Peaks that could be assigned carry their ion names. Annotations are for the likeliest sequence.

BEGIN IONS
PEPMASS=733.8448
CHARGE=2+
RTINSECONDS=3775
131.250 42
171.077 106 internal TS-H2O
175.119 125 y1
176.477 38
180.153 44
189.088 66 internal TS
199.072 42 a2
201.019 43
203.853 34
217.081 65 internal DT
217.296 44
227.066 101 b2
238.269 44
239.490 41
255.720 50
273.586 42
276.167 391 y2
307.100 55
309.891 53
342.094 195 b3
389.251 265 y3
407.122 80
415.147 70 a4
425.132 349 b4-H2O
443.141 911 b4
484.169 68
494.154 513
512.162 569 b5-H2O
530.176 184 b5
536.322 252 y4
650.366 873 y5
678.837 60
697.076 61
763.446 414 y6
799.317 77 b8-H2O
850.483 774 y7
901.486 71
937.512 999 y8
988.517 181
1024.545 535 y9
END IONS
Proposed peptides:
* [-17.0265]-QDDTSSSINFLTR, 99%
Mods: cyclisation to pyroglutamate on the N-terminus
Calculated mass: 1465.6685 Da
Matched intensity: 82%
Bonds covered: 11 of 12
From protein: DNA polymerase beta (POLB, P06746)
Measured neutral mass: 1465.675 Da

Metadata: The sample was obtained from Homo sapiens. Cleavage enzyme: trypsin. How were the ions fragmented? By HCD.